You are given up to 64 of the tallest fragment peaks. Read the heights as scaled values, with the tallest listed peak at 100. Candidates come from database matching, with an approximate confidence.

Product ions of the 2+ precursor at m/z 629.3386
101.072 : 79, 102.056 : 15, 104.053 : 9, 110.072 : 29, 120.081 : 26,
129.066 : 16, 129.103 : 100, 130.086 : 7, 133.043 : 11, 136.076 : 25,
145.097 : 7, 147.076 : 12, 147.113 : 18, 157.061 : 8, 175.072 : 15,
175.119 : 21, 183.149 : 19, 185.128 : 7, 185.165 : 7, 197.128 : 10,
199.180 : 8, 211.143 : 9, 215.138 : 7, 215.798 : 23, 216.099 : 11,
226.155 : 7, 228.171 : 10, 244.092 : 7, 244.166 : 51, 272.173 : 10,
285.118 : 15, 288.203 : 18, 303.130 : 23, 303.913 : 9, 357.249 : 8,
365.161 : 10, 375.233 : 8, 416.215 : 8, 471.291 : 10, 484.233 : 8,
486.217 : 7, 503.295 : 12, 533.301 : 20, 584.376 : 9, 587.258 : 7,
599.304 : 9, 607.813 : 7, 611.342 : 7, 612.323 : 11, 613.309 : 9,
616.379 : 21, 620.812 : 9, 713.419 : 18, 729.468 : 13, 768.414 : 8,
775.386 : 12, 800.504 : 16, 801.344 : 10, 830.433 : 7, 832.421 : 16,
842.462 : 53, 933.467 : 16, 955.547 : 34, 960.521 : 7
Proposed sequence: SSQIEELNLPK
Match probability: 99%
Mods: none; Formula: C54H92N14O20; Calculated monoisotopic mass: 1256.6612 Da; Explained intensity: 50%; Bond coverage: 9 of 10; From protein: Serine (or cysteine) peptidase inhibitor, clade A, member 3K (Serpina3k, A0A0R4J0I1); Residues: 304-314; Measured neutral mass: 1256.663 Da; Peptide ends: one end was not made by the enzyme
Explained peaks: imm. Q (101.072); imm. E (102.056); y1-18 (129.103); y1-17 (130.086); a2 (147.076); y1 (147.113); b2-18 (157.061); b2 (175.072); y2-18 (226.155); y2 (244.166); b3-18 (285.118); b3 (303.130); y3 (357.249); b4 (416.215); y4 (471.291); internal EELN (486.217); y9-18^2 (533.301); y5 (584.376); y6 (713.419); y7 (842.462); y8 (955.547)

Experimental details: The sample was taken from Mus musculus. The sample: genotype: wild type; health: healthy. Digested with trypsin. The instrument was Q Exactive HF-X, and the fragmentation method was HCD.